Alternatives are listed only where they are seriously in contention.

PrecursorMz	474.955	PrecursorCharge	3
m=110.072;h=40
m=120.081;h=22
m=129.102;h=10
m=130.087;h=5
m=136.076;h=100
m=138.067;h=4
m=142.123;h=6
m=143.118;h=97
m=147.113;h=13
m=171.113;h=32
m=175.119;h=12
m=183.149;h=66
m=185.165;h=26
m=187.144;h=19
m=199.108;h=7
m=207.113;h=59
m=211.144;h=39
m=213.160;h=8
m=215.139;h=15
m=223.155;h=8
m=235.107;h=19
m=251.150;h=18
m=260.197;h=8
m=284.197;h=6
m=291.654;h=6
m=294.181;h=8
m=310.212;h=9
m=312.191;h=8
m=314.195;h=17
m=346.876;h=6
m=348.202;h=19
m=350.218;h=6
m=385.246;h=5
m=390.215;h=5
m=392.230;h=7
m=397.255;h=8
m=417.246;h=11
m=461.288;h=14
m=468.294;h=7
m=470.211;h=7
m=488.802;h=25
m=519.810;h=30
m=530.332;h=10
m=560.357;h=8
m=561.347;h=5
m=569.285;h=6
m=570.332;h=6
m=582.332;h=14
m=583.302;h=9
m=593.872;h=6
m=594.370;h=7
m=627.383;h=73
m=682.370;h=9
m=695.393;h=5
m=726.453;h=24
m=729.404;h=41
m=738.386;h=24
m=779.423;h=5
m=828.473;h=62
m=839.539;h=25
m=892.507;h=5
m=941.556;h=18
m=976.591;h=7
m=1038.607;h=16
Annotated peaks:
m/z 143.12: a2
m/z 828.47: y7
m/z 729.40: y6
m/z 110.07: imm H
m/z 171.11: b2
m/z 519.81: y9^2
m/z 120.08: imm F
m/z 941.56: y8
m/z 1038.61: y9
m/z 582.33: y5
m/z 147.11: y1
m/z 129.10: y1-H2O
m/z 310.21: internal PIV
m/z 397.26: y3
m/z 260.20: y2
m/z 312.19: internal ITP
m/z 294.18: internal ITP-H2O
m/z 468.29: y4
m/z 470.21: internal FNAH
m/z 284.20: b3
m/z 570.33: y10^2
m/z 130.09: y1-NH3
m/z 385.25: b4
Proposed peptide: GLITPIVFNAHIK
Reliability: 99%
PTMs: none
Elemental formula: C68H111N17O16
Intensity explained: 39%
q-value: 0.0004
Observed mass: 1421.843 Da
Peptide ends: one end was not made by the enzyme

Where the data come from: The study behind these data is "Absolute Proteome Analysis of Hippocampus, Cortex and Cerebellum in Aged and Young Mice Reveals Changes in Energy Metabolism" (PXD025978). The analysed material came from Mus musculus. Sample details: strain: C57BL/10J; extract: SDS lysate, MED FASP LysC and trypsin digest. The proteins underwent trypsin digestion. Which instrument and fragmentation? Q Exactive HF and HCD.